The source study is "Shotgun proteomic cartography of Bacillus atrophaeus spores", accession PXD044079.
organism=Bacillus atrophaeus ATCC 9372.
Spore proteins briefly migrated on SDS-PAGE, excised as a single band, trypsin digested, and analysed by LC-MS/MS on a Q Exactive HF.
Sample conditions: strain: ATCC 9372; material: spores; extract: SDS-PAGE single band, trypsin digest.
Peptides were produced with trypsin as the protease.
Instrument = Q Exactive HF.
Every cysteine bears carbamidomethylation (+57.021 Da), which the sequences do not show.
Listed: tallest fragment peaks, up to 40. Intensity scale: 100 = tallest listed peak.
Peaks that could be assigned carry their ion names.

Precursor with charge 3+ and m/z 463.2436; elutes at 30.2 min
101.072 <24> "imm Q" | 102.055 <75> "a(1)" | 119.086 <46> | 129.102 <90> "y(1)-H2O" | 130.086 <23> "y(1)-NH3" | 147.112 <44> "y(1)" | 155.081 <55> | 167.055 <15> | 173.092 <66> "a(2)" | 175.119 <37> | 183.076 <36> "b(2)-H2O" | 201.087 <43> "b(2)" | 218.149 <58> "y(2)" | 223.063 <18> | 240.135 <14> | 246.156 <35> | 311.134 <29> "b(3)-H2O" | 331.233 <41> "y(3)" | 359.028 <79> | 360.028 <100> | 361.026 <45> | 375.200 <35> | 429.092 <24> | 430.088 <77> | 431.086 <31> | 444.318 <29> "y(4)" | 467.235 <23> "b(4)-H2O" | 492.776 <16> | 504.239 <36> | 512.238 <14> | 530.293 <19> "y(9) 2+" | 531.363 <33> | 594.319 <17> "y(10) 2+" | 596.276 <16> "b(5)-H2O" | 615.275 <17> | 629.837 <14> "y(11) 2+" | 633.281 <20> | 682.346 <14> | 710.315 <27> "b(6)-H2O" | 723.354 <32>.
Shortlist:
1. EAQRENESLLAK (confidence 99%)
PTMs: none
Theoretical neutral mass: 1386.7103 Da
Precursor mass error: -1.0 ppm
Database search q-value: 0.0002
Protein: Alanine--tRNA ligase (alaS, A0ABN3ZBS1)
Position in protein: 743-754
Precursor neutral mass: 1386.709 Da
Order not fixed by the main ion series: R4-S8